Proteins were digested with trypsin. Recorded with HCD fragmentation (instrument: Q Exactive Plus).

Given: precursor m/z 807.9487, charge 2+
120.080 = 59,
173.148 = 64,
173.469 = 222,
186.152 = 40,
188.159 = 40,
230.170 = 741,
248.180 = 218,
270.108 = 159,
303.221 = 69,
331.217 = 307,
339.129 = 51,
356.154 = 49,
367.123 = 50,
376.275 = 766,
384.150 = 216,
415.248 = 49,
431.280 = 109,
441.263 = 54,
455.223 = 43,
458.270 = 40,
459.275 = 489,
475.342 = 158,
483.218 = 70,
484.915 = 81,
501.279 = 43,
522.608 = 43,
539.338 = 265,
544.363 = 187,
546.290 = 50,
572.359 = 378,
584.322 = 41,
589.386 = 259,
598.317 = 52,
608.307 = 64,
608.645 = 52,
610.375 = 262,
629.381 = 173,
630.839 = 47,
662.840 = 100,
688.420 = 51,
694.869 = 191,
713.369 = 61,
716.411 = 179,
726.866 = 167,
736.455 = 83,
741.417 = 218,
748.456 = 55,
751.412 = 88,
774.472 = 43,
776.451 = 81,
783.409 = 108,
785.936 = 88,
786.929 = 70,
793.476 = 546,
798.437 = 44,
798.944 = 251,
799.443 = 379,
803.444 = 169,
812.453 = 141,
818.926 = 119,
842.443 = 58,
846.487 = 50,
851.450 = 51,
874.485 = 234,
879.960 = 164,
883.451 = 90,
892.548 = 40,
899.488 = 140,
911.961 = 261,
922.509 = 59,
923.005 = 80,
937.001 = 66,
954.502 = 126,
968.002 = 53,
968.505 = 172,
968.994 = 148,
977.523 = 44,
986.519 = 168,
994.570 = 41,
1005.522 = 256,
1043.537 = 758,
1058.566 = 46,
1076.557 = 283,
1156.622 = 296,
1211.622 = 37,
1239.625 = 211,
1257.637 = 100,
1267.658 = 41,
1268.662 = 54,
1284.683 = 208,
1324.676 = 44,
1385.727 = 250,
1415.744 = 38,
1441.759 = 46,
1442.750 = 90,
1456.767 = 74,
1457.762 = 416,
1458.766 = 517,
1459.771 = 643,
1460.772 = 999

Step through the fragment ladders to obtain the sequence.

Precursor m/z 807.9487, charge 2+, neutral mass 1613.883 Da.

y ladder, starting at 19.018 for water plus a proton, read from the C-terminus:
y1 376.275: +357.257 = K(+229.16)
y2 539.338: +163.063 = Y
y3 610.375: +71.037 = A
y4 741.417: +131.042 = M
y5 812.453: +71.036 = A
y6 899.488: +87.035 = S
y7 986.519: +87.031 = S
y8 1043.537: +57.018 = G
y9 1156.622: +113.085 = L/I
y10 1284.683: +128.061 = Q
Taking the last y ion from MH+ leaves 330.21 = T with the terminal +229.16

We read the b series from the N-terminus, starting from a proton (1.007):
b1 331.217: +330.210 = T with the terminal +229.16
b2 459.275: +128.058 = Q
b3 572.359: +113.084 = L/I
b4 629.381: +57.022 = G
b5 716.411: +87.030 = S
b6 803.444: +87.033 = S
b7 874.485: +71.041 = A
b8 1005.522: +131.037 = M
b9 1076.557: +71.035 = A
b10 1239.625: +163.068 = Y
End of the b ladder to MH+ - H2O: 357.25 = K(+229.16)

(+229.16)-TQIGSSAMAYK(+229.16), calculated mass 1613.885 Da, is the peptide that was matched. Caveat: nothing in these steps tells L from I.

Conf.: 99%
Fragment matches:
* 376.28 = y1
* 539.34 = y2
* 610.38 = y3
* 741.42 = y4
* 812.45 = y5
* 899.49 = y6
* 986.52 = y7
* 1043.54 = y8
* 1156.62 = y9
* 1284.68 = y10
* 331.22 = b1
* 459.28 = b2
* 572.36 = b3
* 629.38 = b4
* 716.41 = b5
* 803.44 = b6
* 874.49 = b7
* 1005.52 = b8
* 1076.56 = b9
* 1239.63 = b10
* 968.51 = y7-H2O
* 1267.66 = y10-NH3
* 441.26 = b2-H2O
* 303.22 = a1
* 431.28 = a2
* 544.36 = a3
* 688.42 = a5
* 846.49 = a7
* 977.52 = a8
* 1211.62 = a10
* 798.94 = prec-H2O++
* 799.44 = prec-NH3++
* 230.17 = tag ion
* 1268.66 = y10-NH3 M+1